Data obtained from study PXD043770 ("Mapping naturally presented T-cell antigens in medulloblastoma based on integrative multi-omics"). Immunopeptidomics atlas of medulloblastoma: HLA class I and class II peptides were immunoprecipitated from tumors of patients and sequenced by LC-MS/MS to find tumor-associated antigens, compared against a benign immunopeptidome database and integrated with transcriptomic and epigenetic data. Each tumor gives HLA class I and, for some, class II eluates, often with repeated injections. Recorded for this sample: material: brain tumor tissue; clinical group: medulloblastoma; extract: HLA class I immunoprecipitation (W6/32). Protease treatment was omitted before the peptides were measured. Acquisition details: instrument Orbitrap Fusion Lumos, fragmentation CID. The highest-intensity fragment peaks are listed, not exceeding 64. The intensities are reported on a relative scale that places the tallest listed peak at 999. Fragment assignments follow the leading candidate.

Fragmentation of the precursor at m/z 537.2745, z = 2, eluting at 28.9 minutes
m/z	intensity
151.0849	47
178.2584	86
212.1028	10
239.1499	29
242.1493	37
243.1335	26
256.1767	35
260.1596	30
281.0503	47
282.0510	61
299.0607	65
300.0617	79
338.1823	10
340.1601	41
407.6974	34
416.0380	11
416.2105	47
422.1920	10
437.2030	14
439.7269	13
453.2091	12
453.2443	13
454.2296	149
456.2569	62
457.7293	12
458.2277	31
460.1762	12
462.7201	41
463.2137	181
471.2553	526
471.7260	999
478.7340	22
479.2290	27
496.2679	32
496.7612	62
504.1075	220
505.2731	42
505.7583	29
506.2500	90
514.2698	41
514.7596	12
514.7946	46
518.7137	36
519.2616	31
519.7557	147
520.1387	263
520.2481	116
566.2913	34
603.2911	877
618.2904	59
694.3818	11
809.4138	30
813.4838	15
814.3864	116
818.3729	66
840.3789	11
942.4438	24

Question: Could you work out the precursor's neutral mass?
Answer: The calculation (m/z − 1.00728) × 2 returns 1072.534 Da.

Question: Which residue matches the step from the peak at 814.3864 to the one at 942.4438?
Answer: With a residue mass of 128.0586, glutamine (Q) matches the gap of 128.0574.

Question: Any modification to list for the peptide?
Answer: Yes. To be listed: oxidation on M5.

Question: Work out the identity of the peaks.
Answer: y2 (260.1596), y4 (471.2553), y5 (618.2904), y7 (818.3729), b2 (256.1767), b4 (456.2569), b5 (603.2911), b7 (814.3864), b7(2+) (407.6974), b8 (942.4438), b8(2+) (471.7260), y2-H2O (242.1493), y2-NH3 (243.1335), y4-H2O (453.2443), y4-NH3 (454.2296), y8-H2O(2+) (478.7340), y8-NH3(2+) (479.2290), b2-NH3 (239.1499), b8-H2O(2+) (462.7201), b8-NH3(2+) (463.2137), precursor-CH4SO(2+) (505.2731), int PN (212.1028), int PNQ (340.1601)

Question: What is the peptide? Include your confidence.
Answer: {"VRAEM[+15.9949]PNQL": "very strong"}

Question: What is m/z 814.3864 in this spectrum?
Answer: m/z 814.3864 is identified as b7, representing the first 7 residues (VRAEMPN), charge 1+.